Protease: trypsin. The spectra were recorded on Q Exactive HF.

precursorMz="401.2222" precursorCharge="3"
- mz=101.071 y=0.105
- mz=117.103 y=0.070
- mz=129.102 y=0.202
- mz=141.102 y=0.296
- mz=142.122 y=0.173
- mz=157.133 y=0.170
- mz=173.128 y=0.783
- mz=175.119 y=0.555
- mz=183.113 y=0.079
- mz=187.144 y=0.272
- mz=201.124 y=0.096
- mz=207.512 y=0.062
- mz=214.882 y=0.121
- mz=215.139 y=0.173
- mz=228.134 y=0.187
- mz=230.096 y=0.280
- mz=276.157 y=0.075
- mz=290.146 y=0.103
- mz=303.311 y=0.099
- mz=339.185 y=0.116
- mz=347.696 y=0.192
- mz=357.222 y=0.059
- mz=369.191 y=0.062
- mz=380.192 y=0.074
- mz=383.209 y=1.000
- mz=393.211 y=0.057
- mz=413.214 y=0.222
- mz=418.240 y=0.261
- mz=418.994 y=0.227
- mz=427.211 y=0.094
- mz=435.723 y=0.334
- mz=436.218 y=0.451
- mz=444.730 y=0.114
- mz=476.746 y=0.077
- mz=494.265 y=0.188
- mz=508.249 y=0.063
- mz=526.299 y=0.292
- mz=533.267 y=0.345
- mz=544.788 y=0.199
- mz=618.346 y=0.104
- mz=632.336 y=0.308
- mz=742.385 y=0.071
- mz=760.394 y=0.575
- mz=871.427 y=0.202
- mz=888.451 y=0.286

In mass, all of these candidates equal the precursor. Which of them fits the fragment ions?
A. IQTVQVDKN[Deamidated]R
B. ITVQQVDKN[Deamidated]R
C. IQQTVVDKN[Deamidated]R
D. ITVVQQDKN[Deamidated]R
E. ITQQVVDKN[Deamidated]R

Option: B; peptide: ITVQQVDKN[Deamidated]R.

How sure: confident
Fragment annotation:
175.119,y1 +R
290.146,y2 +N[Deamidated]
418.240,y3 +K
533.267,y4 +D
632.336,y5 +V
760.394,y6 +Q
888.451,y7 +Q
444.730,y7^2
494.265,y8^2 +V
544.788,y9^2 +T
215.139,b2 +IT
742.385,y6-H2O
871.427,y7-NH3
435.723,y7-H2O^2
436.218,y7-NH3^2
187.144,a2
173.128,internal-TV-CO
183.113,internal-TV-H2O
201.124,internal-TV
228.134,internal-VQ
101.071,immonium Q